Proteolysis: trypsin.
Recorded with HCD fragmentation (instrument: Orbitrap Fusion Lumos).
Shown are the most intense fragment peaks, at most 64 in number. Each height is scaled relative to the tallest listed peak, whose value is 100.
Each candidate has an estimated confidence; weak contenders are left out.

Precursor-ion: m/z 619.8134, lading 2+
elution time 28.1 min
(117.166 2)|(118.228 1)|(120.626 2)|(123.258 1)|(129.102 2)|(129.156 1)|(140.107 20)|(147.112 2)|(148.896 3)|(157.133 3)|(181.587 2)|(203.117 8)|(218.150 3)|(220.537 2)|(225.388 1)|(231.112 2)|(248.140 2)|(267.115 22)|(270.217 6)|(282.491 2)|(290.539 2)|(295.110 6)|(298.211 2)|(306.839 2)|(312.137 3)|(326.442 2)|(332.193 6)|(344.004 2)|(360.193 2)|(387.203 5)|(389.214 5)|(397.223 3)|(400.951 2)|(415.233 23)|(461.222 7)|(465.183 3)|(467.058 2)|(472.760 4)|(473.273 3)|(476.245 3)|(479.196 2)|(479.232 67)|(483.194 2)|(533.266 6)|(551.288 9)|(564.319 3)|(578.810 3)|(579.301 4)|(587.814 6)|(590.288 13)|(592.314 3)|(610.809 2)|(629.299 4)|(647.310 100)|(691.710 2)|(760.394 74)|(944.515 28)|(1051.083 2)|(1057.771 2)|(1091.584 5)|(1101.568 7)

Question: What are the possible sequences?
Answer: M[Oxidation]FK[Propionyl]IGGGSGGGAK
How sure: 90%

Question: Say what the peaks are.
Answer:
647.31	y9
760.39	y10
479.23	b3
944.52	y11
415.23	b3-64
267.12	a2
590.29	y8
461.22	b3-18
270.22	K[Propionyl]I-28 internal
533.27	y7
295.11	b2
587.81	p-64^2
332.19	y4
389.21	y5
1091.58	y12
629.30	y9-18
472.76	y11^2
218.15	y2
564.32	a4
592.31	b4
476.25	y6
129.10	y1-18
610.81	p-18^2
231.11	b2-64
147.11	y1
298.21	K[Propionyl]I internal